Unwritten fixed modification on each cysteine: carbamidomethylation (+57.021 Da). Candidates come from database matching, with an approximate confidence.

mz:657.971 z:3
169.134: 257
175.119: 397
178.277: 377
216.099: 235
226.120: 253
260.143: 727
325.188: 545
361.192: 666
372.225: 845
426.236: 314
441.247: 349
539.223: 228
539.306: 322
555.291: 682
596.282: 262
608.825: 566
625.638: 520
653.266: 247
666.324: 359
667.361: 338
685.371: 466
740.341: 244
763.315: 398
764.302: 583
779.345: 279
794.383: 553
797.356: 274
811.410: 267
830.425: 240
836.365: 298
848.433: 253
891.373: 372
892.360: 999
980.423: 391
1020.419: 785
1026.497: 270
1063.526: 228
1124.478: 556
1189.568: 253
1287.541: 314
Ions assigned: y3 +PQK 372.225; y4 +S(ph) 539.223; y5 +N 653.266; y9 1124.478; y10 +Y 1287.541; b2 +MK 260.143; b3 +T 361.192; b6 +PVQ 685.371; b7 +Y 848.433; b9 +SQ 1063.526; y4-H3PO4 441.247; y5-H3PO4 555.291; y6-H2O 763.315; y6-NH3 764.302; y7-H3PO4 811.410; y7-H2O 891.373; y7-NH3 892.360; y8-NH3 1020.419; y9-H3PO4 1026.497; y10-H3PO4 1189.568; y13-H2O++ 797.356; b5-H2O 539.306; b6-H2O 667.361; b7-H2O 830.425; SQ internal 216.099; PQ internal 226.120; PVQ internal 325.188; TPVQ internal 426.236
Peptide: MKTPVQYSQQQNS(ph)PQK (0.99)
PTMs: phosphorylation on S13 | Calculated monoisotopic mass: 1970.8921 Da | Backbone bonds with an ion: 8 of 15 | Observed mass: 1970.891 Da

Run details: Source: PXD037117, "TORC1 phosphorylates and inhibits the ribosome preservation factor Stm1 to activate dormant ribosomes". The study's record names Saccharomyces cerevisiae and Homo sapiens. Sample details: extract: phosphopeptides (Fe(III)-IMAC enrichment). The mass spectrometer was Orbitrap Fusion Lumos.